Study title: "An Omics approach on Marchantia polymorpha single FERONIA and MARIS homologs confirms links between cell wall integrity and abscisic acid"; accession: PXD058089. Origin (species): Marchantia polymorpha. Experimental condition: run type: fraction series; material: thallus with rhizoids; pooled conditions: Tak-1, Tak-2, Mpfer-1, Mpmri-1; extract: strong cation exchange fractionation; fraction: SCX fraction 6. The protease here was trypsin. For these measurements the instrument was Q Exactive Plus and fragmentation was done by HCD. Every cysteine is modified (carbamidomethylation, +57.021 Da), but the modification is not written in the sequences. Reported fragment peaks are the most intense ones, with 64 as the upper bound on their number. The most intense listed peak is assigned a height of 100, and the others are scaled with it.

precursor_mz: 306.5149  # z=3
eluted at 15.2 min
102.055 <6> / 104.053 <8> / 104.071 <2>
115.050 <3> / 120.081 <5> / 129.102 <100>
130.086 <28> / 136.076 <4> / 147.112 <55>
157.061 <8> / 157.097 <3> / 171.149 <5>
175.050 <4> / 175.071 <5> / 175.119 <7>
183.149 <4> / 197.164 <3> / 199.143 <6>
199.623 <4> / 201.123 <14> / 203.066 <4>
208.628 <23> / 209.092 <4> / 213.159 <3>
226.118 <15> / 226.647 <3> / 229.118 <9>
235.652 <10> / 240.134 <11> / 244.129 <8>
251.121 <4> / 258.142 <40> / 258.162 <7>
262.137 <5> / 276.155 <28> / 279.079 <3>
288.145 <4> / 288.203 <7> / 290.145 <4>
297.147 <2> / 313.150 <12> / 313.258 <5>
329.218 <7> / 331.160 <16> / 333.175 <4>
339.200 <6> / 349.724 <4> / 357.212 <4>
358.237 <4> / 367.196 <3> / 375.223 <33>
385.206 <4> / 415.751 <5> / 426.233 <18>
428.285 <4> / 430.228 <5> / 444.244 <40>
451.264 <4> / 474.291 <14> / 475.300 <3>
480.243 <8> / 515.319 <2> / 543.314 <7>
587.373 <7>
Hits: {"SDKIVVEK": "99%"}
Formula: C40H72N10O14
Calculated mass: 916.5229 Da
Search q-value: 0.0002
Explained peaks: 147.11 -> y1; 276.16 -> y2; 375.22 -> y3; 474.29 -> y4; 587.37 -> y5; 358.24 -> y6²⁺; 415.75 -> y7²⁺; 203.07 -> b2; 331.16 -> b3; 444.24 -> b4; 543.31 -> b5; 129.10 -> y1-H2O; 130.09 -> y1-NH3; 258.14 -> y2-H2O; 357.21 -> y3-H2O; 349.72 -> y6-NH3²⁺; 313.15 -> b3-H2O; 426.23 -> b4-H2O; 175.07 -> a2; 515.32 -> a5; 171.15 -> internal VV-CO; 199.14 -> internal VV; 201.12 -> internal VE-CO; 213.16 -> internal IV; 229.12 -> internal VE; 244.13 -> internal DK; 102.06 -> immonium E